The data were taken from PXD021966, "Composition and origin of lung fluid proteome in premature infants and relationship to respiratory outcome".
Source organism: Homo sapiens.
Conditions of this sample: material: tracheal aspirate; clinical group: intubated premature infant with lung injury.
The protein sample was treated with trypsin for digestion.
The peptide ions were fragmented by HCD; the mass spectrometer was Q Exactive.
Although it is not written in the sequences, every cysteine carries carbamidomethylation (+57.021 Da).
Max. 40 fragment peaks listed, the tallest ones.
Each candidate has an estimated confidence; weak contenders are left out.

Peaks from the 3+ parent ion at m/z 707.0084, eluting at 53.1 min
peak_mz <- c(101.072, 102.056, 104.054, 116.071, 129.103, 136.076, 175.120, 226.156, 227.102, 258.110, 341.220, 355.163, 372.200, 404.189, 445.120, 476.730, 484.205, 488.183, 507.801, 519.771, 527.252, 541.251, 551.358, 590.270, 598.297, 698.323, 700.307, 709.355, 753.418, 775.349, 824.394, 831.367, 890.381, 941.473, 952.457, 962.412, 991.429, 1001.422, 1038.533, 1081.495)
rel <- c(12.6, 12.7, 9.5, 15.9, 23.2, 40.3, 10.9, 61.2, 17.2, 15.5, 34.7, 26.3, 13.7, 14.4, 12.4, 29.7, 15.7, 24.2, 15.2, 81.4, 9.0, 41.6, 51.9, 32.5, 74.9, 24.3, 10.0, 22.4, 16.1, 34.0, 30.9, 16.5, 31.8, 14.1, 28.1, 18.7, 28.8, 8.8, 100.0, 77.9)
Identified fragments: 101.07 is Q immonium; 102.06 is E immonium; 104.05 is M immonium; 116.07 is y1; 226.16 is y2-H2O; 227.10 is int(PE); 258.11 is int(EQ); 341.22 is y3; 355.16 is int(QPE); 372.20 is b3; 404.19 is b7-NH3++; 476.73 is b8++; 484.21 is int(EPEQ); 488.18 is int(PGMSD); 519.77 is y10++; 541.25 is b9++; 551.36 is y5; 598.30 is b5; 753.42 is y7; 824.39 is b7; 941.47 is y9; 952.46 is b8; 1038.53 is y10; 1081.50 is b9
Peptide candidates:
  SRQPEPEQEPGMSDPLPKP (near certain)
Formula: C90H143N25O32S; Mass error: -0.8 ppm; Explained intensity: 71%; Bond coverage: 10 of 18; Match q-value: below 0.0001; Stretches of unproven order: S1-Q3, P4-E5, P6-E7, G11-M12, S13-D14, P15-L16, P17-K18